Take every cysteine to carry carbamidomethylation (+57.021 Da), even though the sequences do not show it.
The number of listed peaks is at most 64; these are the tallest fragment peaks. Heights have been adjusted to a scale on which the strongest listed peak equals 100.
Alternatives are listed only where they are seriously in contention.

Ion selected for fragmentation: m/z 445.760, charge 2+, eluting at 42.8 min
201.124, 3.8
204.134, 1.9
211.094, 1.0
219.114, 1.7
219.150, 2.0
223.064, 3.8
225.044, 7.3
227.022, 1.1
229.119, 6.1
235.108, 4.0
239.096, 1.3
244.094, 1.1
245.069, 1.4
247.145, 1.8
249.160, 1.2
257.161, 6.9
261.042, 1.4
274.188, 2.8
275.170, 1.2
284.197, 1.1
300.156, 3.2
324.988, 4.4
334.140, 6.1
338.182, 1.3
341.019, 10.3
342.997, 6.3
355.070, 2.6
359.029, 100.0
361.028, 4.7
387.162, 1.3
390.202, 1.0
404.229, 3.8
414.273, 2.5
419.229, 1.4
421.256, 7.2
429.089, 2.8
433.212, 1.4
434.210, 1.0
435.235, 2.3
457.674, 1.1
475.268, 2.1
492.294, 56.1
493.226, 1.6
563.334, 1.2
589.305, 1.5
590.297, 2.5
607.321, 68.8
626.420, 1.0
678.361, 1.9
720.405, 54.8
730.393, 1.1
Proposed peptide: GIIDAFVR (99%)
Mods: none | Molecular formula: C41H67N11O11 | Measured neutral mass: 889.505 Da | Residues whose order the peaks leave open: G1-I2, V7-R8
Fragment ions:
201.12 int. ID-CO
219.11 int. AF
219.15 int. FV-CO
229.12 int. ID
247.15 int. FV
257.16 y2-NH3
274.19 y2
284.20 b3
300.16 int. IDA
334.14 int. DAF
404.23 y3-NH3
421.26 y3
433.21 int. DAFV
475.27 y4-NH3
492.29 y4
589.31 y5-H2O
590.30 y5-NH3
607.32 y5
720.41 y6

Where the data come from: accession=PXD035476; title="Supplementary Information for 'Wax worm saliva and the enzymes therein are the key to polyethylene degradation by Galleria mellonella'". The sample is from Galleria mellonella. Sample details: material: saliva; time: larva; medium: beeswax. Digestion enzyme: trypsin. Acquisition was done on Q Exactive HF.